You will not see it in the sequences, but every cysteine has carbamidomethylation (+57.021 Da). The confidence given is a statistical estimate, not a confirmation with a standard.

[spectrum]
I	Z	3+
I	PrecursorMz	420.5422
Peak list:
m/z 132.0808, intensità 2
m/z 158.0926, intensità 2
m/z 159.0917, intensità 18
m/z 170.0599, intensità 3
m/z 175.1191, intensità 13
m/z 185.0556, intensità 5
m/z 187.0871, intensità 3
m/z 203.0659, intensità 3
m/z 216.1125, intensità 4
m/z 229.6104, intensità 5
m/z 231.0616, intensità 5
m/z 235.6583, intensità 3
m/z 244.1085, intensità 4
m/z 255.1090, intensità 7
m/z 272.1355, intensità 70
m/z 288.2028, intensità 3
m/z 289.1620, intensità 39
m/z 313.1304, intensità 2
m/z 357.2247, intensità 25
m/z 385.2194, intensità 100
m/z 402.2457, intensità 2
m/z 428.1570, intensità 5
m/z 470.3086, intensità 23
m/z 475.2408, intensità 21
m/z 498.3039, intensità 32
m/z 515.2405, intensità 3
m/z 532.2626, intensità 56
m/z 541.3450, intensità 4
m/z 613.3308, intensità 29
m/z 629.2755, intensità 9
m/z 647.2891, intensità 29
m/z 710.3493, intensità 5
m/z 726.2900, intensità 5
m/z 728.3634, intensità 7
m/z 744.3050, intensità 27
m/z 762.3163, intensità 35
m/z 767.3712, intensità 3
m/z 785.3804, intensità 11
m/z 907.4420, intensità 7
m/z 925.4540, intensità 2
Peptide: RDLIDDGWNR
ID confidence: high
Next best: none
Monoisotopic mass: 1258.6054 Da
Explained intensity: 93%
Backbone bonds with an ion: 8 of 9
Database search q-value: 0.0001
Neutral mass: 1258.605 Da
Fragment assignments:
158.0926  y1-NH3+
159.0917  imm(W)
175.1191  y1+
203.0659  DD-CO internal
216.1125  GW-CO internal
229.6104  y3-NH3++
231.0616  DD internal
244.1085  GW internal
255.1090  b2-NH3+
272.1355  b2+
289.1620  y2+
357.2247  a3+
385.2194  b3+
470.3086  a4+
475.2408  y3+
498.3039  b4+
515.2405  y4-NH3+
532.2626  y4+
613.3308  b5+
629.2755  y5-H2O+
647.2891  y5+
710.3493  b6-H2O+
728.3634  b6+
744.3050  y6-H2O+
762.3163  y6+
767.3712  b7-H2O+
785.3804  b7+

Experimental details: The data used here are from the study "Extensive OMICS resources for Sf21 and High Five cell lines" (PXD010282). The study's record names Spodoptera frugiperda and Trichoplusia ni. Sample conditions: strain: High Five; material: cells; extract: tryptic peptides, high pH reversed-phase prefractionated; method: MaxQuant Andromeda peak list, HCD FTMS. Digestion enzyme: trypsin. These are deconvoluted peaks, so an ion of higher charge, the precursor included, can appear at its 1+ m/z.